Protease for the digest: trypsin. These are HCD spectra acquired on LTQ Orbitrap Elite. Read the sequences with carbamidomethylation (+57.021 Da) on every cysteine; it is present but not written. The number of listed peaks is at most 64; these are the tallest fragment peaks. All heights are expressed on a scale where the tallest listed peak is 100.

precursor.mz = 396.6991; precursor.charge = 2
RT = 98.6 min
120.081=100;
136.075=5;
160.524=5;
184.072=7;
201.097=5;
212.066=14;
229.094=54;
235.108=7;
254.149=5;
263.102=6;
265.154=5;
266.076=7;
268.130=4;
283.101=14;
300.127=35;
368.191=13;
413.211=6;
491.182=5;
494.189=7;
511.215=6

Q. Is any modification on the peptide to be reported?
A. Modifications to report: none.

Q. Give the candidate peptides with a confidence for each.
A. NNALDFV
Confidence in the match: probable

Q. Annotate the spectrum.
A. imm. F at 120.081, b2 at 229.094, b3 at 300.127, b3-NH3 at 283.101, b2-NH3 at 212.066, internal DF-CO at 235.108, b4 at 413.211, b5-NH3 at 511.215, internal DF at 263.102, y2 at 265.154, a2 at 201.097

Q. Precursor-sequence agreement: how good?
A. m/z (calc) = 396.6980; error = +2.9 ppm.

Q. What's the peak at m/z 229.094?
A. m/z 229.094 is b2: the first 2 residues (NN), charge 1+.

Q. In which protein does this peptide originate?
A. Apolipoprotein B-100 (APOB, P04114), residues 3213 to 3219.